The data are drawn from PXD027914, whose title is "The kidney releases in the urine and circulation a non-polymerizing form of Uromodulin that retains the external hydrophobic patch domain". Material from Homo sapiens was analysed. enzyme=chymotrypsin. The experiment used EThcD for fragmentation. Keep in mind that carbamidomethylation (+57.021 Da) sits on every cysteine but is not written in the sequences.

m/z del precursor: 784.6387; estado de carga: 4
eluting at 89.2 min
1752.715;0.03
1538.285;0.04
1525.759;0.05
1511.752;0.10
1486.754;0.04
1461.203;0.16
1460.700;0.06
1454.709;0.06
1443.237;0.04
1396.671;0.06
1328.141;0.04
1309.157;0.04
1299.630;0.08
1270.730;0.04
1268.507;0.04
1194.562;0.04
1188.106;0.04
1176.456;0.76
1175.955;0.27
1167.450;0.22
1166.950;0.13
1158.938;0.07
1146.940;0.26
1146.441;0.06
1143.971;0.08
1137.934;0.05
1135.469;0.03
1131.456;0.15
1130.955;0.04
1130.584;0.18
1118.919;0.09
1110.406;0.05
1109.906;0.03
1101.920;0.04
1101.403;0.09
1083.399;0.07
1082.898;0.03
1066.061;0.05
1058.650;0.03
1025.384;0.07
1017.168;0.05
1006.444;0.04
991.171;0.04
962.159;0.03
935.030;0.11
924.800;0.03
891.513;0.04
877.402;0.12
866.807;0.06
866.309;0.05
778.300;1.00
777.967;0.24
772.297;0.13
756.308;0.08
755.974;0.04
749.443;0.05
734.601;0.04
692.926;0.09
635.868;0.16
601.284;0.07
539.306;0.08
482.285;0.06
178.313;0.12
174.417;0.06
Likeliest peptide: AKQHGIPIPVTPKNPWSM(ox)DENLM(ox)HISY
Conf.: very high, 99%
Mods: oxidation on M18 and oxidation on M23
Molecular formula: C140H215N37O41S2
Calculated mass: 3134.5318 Da
Explained intensity: 22%
Backbone bonds with an ion: 14 of 26
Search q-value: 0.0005
Protein match: Argininosuccinate synthase (ASS1, P00966)
Protein positions: 164-190
Species: Homo sapiens
Observed mass: 3134.526 Da
Residues whose order the peaks leave open: A1-K2, I6-P7, I8-V10, T11-K13, N14-W16, M18-D19, N21-M23, H24-I25
Annotation:
1752.715;0.03 = z14+
1538.285;0.04 = unknown
1525.759;0.05 = unknown
1511.752;0.10 = unknown
1486.754;0.04 = unknown
1461.203;0.16 = z25++ isotope
1460.700;0.06 = z25++
1454.709;0.06 = unknown
1443.237;0.04 = unknown
1396.671;0.06 = z24++
1328.141;0.04 = z23++
1309.157;0.04 = b23++
1299.630;0.08 = z22++
1270.730;0.04 = unknown
1268.507;0.04 = z10+
1194.562;0.04 = z20++
1188.106;0.04 = unknown
1176.456;0.76 = unknown
1175.955;0.27 = unknown
1167.450;0.22 = unknown
1166.950;0.13 = unknown
1158.938;0.07 = unknown
1146.940;0.26 = unknown
1146.441;0.06 = unknown
1143.971;0.08 = unknown
1137.934;0.05 = unknown
1135.469;0.03 = unknown
1131.456;0.15 = unknown
1130.955;0.04 = unknown
1130.584;0.18 = c20++
1118.919;0.09 = unknown
1110.406;0.05 = unknown
1109.906;0.03 = unknown
1101.920;0.04 = unknown
1101.403;0.09 = unknown
1083.399;0.07 = unknown
1082.898;0.03 = unknown
1066.061;0.05 = c19++
1058.650;0.03 = c10+
1025.384;0.07 = unknown
1017.168;0.05 = unknown
1006.444;0.04 = z8+
991.171;0.04 = c26+++
962.159;0.03 = c25+++
935.030;0.11 = c17++
924.800;0.03 = unknown
891.513;0.04 = c16++
877.402;0.12 = z7+
866.807;0.06 = unknown
866.309;0.05 = unknown
778.300;1.00 = unknown
777.967;0.24 = unknown
772.297;0.13 = unknown
756.308;0.08 = unknown
755.974;0.04 = unknown
749.443;0.05 = c7+
734.601;0.04 = unknown
692.926;0.09 = c13++
635.868;0.16 = unknown
601.284;0.07 = unknown
539.306;0.08 = c5+
482.285;0.06 = c4+
178.313;0.12 = unknown
174.417;0.06 = unknown